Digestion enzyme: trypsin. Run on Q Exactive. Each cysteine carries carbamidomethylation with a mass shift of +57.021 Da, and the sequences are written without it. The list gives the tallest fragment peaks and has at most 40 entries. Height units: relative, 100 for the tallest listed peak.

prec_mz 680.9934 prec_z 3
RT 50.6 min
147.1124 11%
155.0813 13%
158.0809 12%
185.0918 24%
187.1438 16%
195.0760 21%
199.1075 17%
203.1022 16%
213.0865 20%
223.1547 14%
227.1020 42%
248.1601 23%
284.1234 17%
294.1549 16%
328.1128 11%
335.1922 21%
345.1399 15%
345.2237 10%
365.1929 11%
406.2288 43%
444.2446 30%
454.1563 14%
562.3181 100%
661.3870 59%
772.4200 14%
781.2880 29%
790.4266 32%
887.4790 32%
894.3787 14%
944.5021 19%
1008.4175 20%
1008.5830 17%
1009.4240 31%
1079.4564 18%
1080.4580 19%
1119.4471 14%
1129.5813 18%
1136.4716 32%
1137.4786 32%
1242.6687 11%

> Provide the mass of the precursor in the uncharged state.
It comes to 2039.958 Da, via (m/z − 1.00728) × 3.

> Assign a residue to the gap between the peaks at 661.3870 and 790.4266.
The distance between the peaks is 129.0396, which fits the residue mass of glutamate (E), 129.0426.

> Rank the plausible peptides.
ETDCGVHINAGPEVGVASTK
ID confidence: 0.99
Next best: -

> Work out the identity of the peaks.
ion	m/z
y1 +K	147.11
y2 +T	248.16
y3 +S	335.19
y4 +A	406.23
y6 +GV	562.32
y7 +V	661.39
y8 +E	790.43
y9 +P	887.48
y9^2+	444.24
y10 +G	944.50
y12 +NA	1129.58
y13 +I	1242.67
y8-18	772.42
b2-18	213.09
b3-18	328.11
b7-18	781.29
b8-18	894.38
b9-18	1008.42
b10-18	1079.46
b11-18	1136.47
a2	203.10
int. GP	155.08
int. PE-28	199.11
int. PE	227.10
int. GPE	284.12
int. GVH	294.15
int. HIN	365.19
b10-18 isotope	1080.46
b11-18 isotope	1137.48